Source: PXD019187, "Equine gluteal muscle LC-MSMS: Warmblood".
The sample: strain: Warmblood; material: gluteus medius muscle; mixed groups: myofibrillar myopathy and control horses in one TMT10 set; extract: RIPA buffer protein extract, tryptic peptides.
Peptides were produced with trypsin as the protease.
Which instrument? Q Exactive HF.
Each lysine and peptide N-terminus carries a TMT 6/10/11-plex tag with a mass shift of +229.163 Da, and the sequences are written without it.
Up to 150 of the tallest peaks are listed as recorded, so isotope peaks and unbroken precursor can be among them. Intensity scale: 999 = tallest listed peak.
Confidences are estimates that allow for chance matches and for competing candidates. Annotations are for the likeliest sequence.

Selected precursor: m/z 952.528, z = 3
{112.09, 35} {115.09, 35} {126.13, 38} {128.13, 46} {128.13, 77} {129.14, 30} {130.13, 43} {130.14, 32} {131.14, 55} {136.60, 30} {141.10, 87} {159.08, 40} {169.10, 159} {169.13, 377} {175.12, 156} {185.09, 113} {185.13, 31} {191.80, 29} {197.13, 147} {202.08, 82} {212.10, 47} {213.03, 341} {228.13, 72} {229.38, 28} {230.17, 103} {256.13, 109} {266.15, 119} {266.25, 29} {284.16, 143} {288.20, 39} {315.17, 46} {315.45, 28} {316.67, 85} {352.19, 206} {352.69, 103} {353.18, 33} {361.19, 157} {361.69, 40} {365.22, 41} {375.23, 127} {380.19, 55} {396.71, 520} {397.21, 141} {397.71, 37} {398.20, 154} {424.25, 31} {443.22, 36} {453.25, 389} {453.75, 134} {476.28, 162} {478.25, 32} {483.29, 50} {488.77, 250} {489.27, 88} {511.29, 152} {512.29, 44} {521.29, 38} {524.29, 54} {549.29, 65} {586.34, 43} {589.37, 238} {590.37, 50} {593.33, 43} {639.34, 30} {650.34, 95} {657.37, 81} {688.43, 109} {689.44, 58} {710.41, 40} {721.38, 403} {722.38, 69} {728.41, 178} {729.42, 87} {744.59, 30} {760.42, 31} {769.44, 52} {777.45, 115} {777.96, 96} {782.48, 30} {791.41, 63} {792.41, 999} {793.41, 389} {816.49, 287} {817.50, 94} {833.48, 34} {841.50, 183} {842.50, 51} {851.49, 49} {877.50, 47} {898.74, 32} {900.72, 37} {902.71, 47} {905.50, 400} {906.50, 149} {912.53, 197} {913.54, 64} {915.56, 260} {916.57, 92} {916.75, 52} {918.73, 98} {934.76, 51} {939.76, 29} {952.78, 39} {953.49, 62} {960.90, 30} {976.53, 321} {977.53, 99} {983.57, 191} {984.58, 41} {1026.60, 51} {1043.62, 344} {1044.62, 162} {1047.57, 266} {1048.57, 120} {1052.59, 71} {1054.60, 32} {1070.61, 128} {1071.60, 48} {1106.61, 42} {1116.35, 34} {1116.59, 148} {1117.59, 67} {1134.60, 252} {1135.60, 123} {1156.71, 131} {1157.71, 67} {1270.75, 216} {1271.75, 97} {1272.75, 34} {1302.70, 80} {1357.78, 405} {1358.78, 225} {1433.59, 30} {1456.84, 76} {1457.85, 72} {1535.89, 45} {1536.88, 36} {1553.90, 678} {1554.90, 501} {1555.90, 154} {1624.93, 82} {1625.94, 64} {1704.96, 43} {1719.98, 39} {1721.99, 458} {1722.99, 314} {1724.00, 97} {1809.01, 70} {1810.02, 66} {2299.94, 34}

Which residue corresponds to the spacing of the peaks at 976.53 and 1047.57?
Measured gap 71.04 versus residue mass 71.04: a match to alanine (A).

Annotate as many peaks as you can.
112.09: imm. R-17, 126.13: tag reporter, 128.13: tag reporter, 128.13: tag reporter, 129.14: tag reporter, 130.13: tag reporter, 130.14: tag reporter, 131.14: tag reporter, 141.10: internal PA-28, 159.08: internal AS, 169.10: internal PA, 169.13: internal PV-28, 175.12: y1, 185.09: internal SP, 185.13: internal AL, 197.13: internal PV, 202.08: internal SN, 228.13: internal NL, 230.17: tag ion, 256.13: internal ASP, 266.15: internal PAP, 284.16: internal PVS, 288.20: y2, 315.17: internal SNL, 353.18: internal SPAP, 365.22: internal PAPV, 375.23: y3, 398.20: internal PVSN, 443.22: internal SNLQ, 476.28: y4, 478.25: b2, 511.29: internal PVSNL, 512.29: internal PVSNL+i, 521.29: a3, 549.29: b3, 586.34: b4-64, 589.37: y5, 590.37: y5+i, 639.34: internal PVSNLQ, 650.34: b4, 657.37: b5-64, 688.43: y6, 689.44: y6+i, 721.38: b5, 722.38: b5+i, 728.41: b6-64, 729.42: b6-64+i, 777.45: y14(2+), 777.96: y14(2+)+i, 792.41: b6, 793.41: b6+i, 816.49: y7, 817.50: y7+i, 841.50: b7-64, 842.50: b7-64+i, 877.50: a7, 905.50: b7, 906.50: b7+i, 912.53: b8-64, 913.54: b8-64+i, 915.56: y8, 916.57: y8+i, 976.53: b8, 977.53: b8+i, 983.57: b9-64, 984.58: b9-64+i, 1026.60: y9-17, 1043.62: y9, 1044.62: y9+i, 1047.57: b9, 1048.57: b9+i, 1070.61: b10-64, 1106.61: a10, 1116.59: b10-18, 1117.59: b10-18+i, 1134.60: b10, 1135.60: b10+i, 1156.71: y10, 1157.71: y10+i, 1270.75: y11, 1271.75: y11+i, 1272.75: y11+2i, 1302.70: b12, 1357.78: y12, 1358.78: y12+i, 1456.84: y13, 1457.85: y13+i, 1535.89: y14-18, 1536.88: y14-18+i, 1553.90: y14, 1554.90: y14+i, 1555.90: y14+2i, 1624.93: y15, 1625.94: y15+i, 1704.96: y16-17, 1721.99: y16, 1722.99: y16+i, 1724.00: y16+2i, 1809.01: y17, 1810.02: y17+i

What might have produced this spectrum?
- TM(+15.99)ATAALAASPAPVSNLQVQVLTSLR | 99%

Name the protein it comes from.
Voltage-dependent L-type calcium channel subunit beta-1 (CACNB1, A0A9L0RDJ8), residues 446 to 471.

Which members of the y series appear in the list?
y1, y2, y3, y4, y5, y6, y7, y8, y9, y10, y11, y12, y13, y14, y15, y16 and y17.